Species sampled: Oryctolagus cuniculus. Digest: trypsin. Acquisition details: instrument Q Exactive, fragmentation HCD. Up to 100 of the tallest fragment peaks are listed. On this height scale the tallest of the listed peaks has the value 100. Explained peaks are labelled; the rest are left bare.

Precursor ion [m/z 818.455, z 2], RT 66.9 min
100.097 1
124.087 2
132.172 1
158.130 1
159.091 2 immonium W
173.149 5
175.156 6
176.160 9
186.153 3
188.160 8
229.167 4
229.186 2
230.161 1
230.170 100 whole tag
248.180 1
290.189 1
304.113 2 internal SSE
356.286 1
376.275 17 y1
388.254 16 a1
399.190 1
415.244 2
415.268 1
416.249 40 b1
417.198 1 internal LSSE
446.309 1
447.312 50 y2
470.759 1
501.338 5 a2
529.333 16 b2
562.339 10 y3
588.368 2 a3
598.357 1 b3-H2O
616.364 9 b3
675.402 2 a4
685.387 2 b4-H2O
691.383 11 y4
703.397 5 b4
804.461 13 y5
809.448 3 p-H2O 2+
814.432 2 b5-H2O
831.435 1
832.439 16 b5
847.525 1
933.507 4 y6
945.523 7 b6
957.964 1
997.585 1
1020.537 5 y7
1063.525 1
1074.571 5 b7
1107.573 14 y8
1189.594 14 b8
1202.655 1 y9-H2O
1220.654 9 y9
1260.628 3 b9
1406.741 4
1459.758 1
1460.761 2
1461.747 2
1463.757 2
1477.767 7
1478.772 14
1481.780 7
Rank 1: (+229.16)-WLSSEIEDAK(+229.16)
Reliability: 99%
Formula: C68[13C]8H120N14[15N]2O23 | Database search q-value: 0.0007 | From protein: NADH dehydrogenase [ubiquinone] 1 alpha subcomplex subunit 9, mitochondrial (NDUFA9, G1TM60) | Residues: 361-370 | Protein's organism: Oryctolagus cuniculus | Residues whose order the peaks leave open: none